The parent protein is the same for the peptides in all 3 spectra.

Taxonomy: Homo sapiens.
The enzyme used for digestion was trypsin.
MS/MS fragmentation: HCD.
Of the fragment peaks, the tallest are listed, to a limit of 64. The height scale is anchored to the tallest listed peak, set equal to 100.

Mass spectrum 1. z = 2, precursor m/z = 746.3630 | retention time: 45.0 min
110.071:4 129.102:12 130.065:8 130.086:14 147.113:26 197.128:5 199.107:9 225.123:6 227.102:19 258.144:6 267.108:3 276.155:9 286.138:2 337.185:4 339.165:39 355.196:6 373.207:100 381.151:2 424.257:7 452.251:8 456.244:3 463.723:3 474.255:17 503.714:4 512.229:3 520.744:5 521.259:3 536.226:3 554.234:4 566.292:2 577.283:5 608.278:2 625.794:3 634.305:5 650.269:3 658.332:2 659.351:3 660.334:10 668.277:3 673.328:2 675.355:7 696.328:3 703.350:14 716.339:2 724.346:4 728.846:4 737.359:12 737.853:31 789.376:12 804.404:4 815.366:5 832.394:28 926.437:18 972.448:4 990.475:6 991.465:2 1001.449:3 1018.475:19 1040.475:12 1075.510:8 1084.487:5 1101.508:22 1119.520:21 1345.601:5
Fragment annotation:
Imm-H: 110.071
y1-18: 129.102
y1-17: 130.086
y1: 147.113
a2: 197.128
int. TP: 199.107
b2: 225.123
int. PE: 227.102
y2-18: 258.144
int. HE: 267.108
y2: 276.155
b3: 339.165
y3-18: 355.196
y3: 373.207
int. NHE: 381.151
a4: 424.257
b4: 452.251
y4-18: 456.244
y7^2: 463.723
y4: 474.255
y8-17^2: 512.229
y8^2: 520.744
int. HEWT: 554.234
b5: 566.292
y9^2: 577.283
y10-17^2: 625.794
y10^2: 634.305
y5: 660.334
a6: 675.355
b6: 703.350
parent-18^2: 737.359
parent-17^2: 737.853
y6: 789.376
a7: 804.404
b7-17: 815.366
b7: 832.394
y7: 926.437
a8: 990.475
b8-17: 1001.449
b8: 1018.475
y8: 1040.475
b9-18: 1101.508
b9: 1119.520
Putative peptide: [-17.0265]-QLNLNHEWTPEK (confidence 99%)

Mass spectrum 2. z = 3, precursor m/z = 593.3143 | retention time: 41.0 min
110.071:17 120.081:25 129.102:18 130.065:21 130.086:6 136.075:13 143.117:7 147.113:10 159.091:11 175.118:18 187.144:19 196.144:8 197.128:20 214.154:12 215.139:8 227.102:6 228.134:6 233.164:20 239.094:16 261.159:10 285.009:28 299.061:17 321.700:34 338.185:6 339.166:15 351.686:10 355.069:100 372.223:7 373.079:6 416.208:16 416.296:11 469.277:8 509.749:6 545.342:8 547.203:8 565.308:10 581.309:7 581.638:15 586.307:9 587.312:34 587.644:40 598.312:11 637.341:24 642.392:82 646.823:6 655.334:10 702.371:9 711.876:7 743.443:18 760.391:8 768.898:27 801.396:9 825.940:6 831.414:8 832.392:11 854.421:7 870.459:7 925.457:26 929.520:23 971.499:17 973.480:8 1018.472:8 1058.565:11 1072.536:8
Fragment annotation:
Imm-H: 110.071
Imm-W: 159.091
y1: 175.118
a2: 214.154
int. PE: 227.102
int. LN: 228.134
y5^2: 321.700
b3-18: 338.185
b3-17: 339.166
b6-18^2: 351.686
y6^2: 372.223
b7-18^2: 416.208
y3: 416.296
b4: 469.277
y4: 545.342
b5-18: 565.308
parent-18^3: 587.312
parent-17^3: 587.644
y9^2: 598.312
y5: 642.392
y10-17^2: 646.823
y10^2: 655.334
b6-18: 702.371
y11^2: 711.876
y6: 743.443
y12-17^2: 760.391
y12^2: 768.898
b7-18: 831.414
b7-17: 832.392
y7: 929.520
b8-17: 1018.472
y8: 1058.565
Putative peptide: QLNLNHEWTPEKLR (confidence 99%)

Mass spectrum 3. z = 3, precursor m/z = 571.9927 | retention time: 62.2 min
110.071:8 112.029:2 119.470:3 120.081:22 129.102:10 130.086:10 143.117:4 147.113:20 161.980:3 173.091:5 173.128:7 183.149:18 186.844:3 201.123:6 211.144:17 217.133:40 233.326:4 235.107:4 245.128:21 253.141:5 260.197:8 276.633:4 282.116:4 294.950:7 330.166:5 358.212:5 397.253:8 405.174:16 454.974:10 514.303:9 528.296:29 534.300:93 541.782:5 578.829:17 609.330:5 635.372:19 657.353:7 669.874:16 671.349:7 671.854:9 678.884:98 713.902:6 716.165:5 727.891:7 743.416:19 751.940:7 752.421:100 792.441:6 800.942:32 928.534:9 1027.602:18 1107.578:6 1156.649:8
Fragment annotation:
Imm-H: 110.071
Imm-F: 120.081
y1-18: 129.102
y1-17: 130.086
y1: 147.113
int. SL-28: 173.128
a2: 183.149
int. SL: 201.123
b2: 211.144
int. PF-28: 217.133
int. FS: 235.107
int. PF: 245.128
y2: 260.197
int. SLQ[+0.9840]: 330.166
b3: 358.212
y3: 397.253
y8^2: 514.303
y13^3: 534.300
y9^2: 578.829
y10^2: 635.372
y11-18^2: 669.874
y11^2: 678.884
b12^2: 727.891
y12-18^2: 743.416
y12^2: 752.421
y13^2: 800.942
y7: 928.534
y8: 1027.602
y9: 1156.649
Putative peptide: LPFSLQ[+0.9840]VFLRDHLK (confidence 99%)

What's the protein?
Volume-regulated anion channel subunit LRRC8E (LRRC8E, Q6NSJ5).

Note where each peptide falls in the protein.
QLNLNHEWTPEK (395-406), QLNLNHEWTPEKLR (395-408), LPFSLQVFLRDHLK (474-487).

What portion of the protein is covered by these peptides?
Sequence coverage is 4% (28 of 796 residues).